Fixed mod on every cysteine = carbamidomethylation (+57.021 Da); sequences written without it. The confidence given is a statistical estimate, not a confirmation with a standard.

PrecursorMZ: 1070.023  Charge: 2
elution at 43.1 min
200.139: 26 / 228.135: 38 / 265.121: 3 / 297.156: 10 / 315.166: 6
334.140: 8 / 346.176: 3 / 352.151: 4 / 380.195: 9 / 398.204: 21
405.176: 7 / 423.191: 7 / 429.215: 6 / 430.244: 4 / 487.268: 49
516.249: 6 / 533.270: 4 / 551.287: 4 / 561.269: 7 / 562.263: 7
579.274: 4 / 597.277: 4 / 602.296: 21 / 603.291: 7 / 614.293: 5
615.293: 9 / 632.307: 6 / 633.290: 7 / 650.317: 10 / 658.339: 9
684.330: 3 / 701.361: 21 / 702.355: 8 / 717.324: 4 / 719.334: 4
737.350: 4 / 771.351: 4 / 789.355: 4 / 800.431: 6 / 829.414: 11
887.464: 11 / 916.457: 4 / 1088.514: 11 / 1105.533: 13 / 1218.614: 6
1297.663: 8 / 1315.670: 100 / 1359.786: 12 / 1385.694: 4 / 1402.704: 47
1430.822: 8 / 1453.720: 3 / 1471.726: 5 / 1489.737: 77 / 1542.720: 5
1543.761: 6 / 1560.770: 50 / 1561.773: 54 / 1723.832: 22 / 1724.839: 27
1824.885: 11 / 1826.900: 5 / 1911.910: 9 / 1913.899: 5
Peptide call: NLSTYASSPIW(+31.99)SVVDGPWK
Est. probability: 0.90
Modified residues: dioxidation on W11
Molecular formula: C98H143N23O31
Monoisotopic mass: 2138.0320 Da
Matched intensity: 86%
Cleavages seen: 15 of 18
Observed mass: 2138.031 Da
Peak identities:
200.139: 26 (a(2)) / 228.135: 38 (b(2)) / 265.121: 3 (internal TY) / 297.156: 10 (b(3)-H2O) / 315.166: 6 (b(3))
334.140: 8 (internal STY-H2O) / 346.176: 3 (?) / 352.151: 4 (internal STY) / 380.195: 9 (?) / 398.204: 21 (b(4)-H2O)
405.176: 7 (internal W(+31.99)SV) / 423.191: 7 (internal STYA) / 429.215: 6 (internal PIW(+31.99)) / 430.244: 4 (y(3)) / 487.268: 49 (y(4))
516.249: 6 (internal SPIW(+31.99)) / 533.270: 4 (?) / 551.287: 4 (a(5)) / 561.269: 7 (b(5)-H2O) / 562.263: 7 (?)
579.274: 4 (b(5)) / 597.277: 4 (?) / 602.296: 21 (y(5)) / 603.291: 7 (?) / 614.293: 5 (?)
615.293: 9 (?) / 632.307: 6 (b(6)-H2O) / 633.290: 7 (b(6)-NH3) / 650.317: 10 (b(6)) / 658.339: 9 (y(11)++)
684.330: 3 (y(6)-NH3) / 701.361: 21 (y(6)) / 702.355: 8 (?) / 717.324: 4 (?) / 719.334: 4 (b(7)-H2O)
737.350: 4 (b(7)) / 771.351: 4 (?) / 789.355: 4 (?) / 800.431: 6 (y(7)) / 829.414: 11 (?)
887.464: 11 (y(8)) / 916.457: 4 (?) / 1088.514: 11 (y(9)-NH3) / 1105.533: 13 (y(9)) / 1218.614: 6 (y(10))
1297.663: 8 (y(11)-H2O) / 1315.670: 100 (y(11)) / 1359.786: 12 (?) / 1385.694: 4 (?) / 1402.704: 47 (y(12))
1430.822: 8 (?) / 1453.720: 3 (?) / 1471.726: 5 (y(13)-H2O) / 1489.737: 77 (y(13)) / 1542.720: 5 (?)
1543.761: 6 (y(14)-NH3) / 1560.770: 50 (y(14)) / 1561.773: 54 (y(14) M+1) / 1723.832: 22 (y(15)) / 1724.839: 27 (y(15) M+1)
1824.885: 11 (y(16)) / 1826.900: 5 (?) / 1911.910: 9 (y(17)) / 1913.899: 5 (?)

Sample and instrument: Sample from Ferrimicrobium acidiphilum DSM 19497. Sample details: strain: DSM 19497; material: cells. Proteolysis: trypsin. Tandem mass spectra were obtained on Orbitrap Fusion by means of HCD fragmentation.